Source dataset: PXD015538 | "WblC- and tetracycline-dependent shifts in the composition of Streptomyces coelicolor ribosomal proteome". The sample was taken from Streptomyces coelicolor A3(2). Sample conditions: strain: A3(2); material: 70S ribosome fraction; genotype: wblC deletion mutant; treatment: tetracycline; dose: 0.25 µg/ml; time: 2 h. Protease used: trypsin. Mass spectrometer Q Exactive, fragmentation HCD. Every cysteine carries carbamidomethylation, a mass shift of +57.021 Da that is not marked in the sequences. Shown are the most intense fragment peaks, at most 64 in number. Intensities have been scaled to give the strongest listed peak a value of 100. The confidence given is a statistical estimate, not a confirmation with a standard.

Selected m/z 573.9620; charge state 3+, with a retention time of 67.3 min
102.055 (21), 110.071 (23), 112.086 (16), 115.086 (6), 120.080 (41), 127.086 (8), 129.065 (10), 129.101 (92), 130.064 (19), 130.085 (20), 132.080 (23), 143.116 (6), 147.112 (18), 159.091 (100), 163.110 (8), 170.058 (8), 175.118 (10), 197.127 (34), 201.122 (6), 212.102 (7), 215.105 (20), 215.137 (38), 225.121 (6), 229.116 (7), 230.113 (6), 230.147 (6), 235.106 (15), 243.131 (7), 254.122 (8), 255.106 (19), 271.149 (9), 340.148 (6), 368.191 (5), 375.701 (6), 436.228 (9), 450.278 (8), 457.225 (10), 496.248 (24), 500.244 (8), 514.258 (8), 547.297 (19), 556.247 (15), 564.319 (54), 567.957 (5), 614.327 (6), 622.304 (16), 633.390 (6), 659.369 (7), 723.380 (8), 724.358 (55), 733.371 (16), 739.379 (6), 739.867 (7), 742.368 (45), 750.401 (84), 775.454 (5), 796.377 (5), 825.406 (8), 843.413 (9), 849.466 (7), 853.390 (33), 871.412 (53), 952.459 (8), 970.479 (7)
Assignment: EIDRLDEVWNRFK
Probability correct: 0.99
Elemental formula: C77H118N22O23
Calculated mass: 1718.8740 Da
Error: -5.7 ppm
Matched intensity: 72%
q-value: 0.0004
Protein: DNA-directed RNA polymerase subunit beta' (rpoC, Q8CJT1)
Species: Streptomyces coelicolor
Observed mass: 1718.864 Da
Assignments:
mz,ion
102.055,a1
112.086,imm R-NH3
120.080,imm F
129.101,y1-H2O
130.085,y1-NH3
147.112,y1
159.091,imm W
201.122,internal ID-CO
215.137,a2
225.121,b2-H2O
229.116,internal ID
243.131,b2
271.149,internal NR
340.148,b3-H2O
375.701,y5++
450.278,y3
457.225,internal WNR
496.248,b4-H2O
500.244,internal DRLD
514.258,b4
547.297,y4-NH3
564.319,y4
567.957,precursor-H2O+++
724.358,b6-H2O
733.371,y5-NH3
739.379,y11++
742.368,b6
750.401,y5
843.413,a7
849.466,y6
853.390,b7-H2O
871.412,b7
952.459,b8-H2O
970.479,b8